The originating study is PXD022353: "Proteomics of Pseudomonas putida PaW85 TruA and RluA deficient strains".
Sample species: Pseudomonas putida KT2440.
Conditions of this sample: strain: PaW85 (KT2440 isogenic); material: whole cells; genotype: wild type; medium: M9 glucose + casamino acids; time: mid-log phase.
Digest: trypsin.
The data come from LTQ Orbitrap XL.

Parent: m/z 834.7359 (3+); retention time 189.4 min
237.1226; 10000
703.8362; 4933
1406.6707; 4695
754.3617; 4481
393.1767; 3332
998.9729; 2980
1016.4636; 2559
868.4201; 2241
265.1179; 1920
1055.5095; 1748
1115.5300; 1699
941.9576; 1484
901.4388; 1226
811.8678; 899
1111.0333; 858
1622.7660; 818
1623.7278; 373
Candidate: TYQLNFIDTPGHVDFTYEVSR [99%]
PTMs: none
Formula: C114H164N28O36
Mass error: -0.2 ppm
Explained intensity: 99%
Bonds covered: 11 of 20
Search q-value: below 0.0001
Protein: Elongation factor 4 (lepA, Q88MY7)
Location: 73-93
Observed mass: 2501.186 Da
Stretches of unproven order: T1-Y2, D8-T9, P10-H12, T16-R21
Peaks accounted for:
237.1226 → a2+
703.8362 → y12++
1406.6707 → y12+
754.3617 → y6+
393.1767 → b3+
998.9729 → y17++
1016.4636 → y8+
868.4201 → y15++
265.1179 → b2+
1055.5095 → y18++
1115.5300 → y9+
941.9576 → y16++
901.4388 → y7+
811.8678 → y14++
1111.0333 → y19-NH3++
1622.7660 → y14+